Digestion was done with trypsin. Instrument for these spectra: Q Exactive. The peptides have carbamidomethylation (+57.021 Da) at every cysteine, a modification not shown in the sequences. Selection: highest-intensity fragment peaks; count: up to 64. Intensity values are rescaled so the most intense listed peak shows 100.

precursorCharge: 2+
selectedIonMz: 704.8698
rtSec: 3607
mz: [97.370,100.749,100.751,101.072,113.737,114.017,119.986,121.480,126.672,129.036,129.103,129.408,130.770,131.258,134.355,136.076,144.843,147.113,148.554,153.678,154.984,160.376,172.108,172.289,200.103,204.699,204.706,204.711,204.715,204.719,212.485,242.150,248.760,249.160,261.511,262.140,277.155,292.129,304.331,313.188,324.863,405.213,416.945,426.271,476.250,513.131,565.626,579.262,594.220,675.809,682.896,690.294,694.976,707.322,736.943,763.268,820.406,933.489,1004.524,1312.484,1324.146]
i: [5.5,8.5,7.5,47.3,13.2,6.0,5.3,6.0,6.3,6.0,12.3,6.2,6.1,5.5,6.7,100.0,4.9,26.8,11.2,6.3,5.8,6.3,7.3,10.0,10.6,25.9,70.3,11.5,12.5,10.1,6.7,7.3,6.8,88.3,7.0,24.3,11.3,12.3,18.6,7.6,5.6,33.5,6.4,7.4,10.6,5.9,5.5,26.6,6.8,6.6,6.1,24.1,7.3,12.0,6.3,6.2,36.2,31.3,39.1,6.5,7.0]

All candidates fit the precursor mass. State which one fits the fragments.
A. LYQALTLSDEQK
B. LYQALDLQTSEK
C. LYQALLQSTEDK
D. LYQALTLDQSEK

(C)
Per candidate, the matched b and y ions number 7 for A, 7 for B, 10 for C and 7 for D.

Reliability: very high
Fragment assignments:
101.072  immonium Q
129.103  y1-18
136.076  immonium Y
147.113  y1
172.108  int. QA-28
200.103  int. QA
242.150  int. LQ
249.160  a2
262.140  y2
277.155  b2
292.129  int. YQ
313.188  int. QAL
405.213  b3
426.271  int. QALL
476.250  b4
579.262  y5
690.294  y6-17
707.322  y6
820.406  y7
933.489  y8
1004.524  y9